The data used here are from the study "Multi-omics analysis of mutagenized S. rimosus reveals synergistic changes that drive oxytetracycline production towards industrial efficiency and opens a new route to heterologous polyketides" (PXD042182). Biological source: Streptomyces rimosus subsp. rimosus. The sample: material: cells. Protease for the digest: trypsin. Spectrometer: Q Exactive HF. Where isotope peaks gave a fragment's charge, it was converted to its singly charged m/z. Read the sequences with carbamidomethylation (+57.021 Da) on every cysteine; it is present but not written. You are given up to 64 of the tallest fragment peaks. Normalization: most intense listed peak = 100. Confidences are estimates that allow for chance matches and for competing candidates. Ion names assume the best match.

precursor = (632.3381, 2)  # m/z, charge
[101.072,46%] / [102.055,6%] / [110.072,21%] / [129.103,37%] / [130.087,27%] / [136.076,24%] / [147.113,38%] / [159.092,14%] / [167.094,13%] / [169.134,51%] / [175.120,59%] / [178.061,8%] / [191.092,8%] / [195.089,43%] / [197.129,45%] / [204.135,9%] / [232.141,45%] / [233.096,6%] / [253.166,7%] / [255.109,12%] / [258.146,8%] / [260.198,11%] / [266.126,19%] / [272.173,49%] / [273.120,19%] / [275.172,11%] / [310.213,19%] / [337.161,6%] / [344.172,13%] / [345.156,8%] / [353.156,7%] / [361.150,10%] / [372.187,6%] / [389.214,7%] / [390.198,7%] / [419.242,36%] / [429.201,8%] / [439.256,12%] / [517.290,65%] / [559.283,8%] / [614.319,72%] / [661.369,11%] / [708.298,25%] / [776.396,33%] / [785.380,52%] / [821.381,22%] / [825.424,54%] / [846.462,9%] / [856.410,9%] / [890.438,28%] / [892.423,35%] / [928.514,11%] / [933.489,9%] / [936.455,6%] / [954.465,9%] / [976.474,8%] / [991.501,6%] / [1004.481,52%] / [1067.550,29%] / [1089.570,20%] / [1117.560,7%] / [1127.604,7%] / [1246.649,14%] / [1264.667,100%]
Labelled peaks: 101.072: immonium Q; 102.055: immonium E; 129.103: y1-H2O; 130.087: y1-NH3; 147.113: y1; 169.134: a2; 197.129: b2; 258.146: y2-NH3; 275.172: y2; 310.213: b3; 372.187: y4-NH3; 389.214: y4; 439.256: b4; 825.424: y8; 936.455: y9-H2O; 954.465: y9; 1067.550: y10; 1089.570: a11; 1117.560: b11
Peptide call: PVLEPNPQGGQK [99%]
Modifications: none | Error: -0.2 ppm | Bond coverage: 6 of 11 | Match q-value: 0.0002 | Protein match: Secreted protein (SRIMR7_32045, A0ABY3Z910) | Location: 2-13 | Observed mass: 1262.662 Da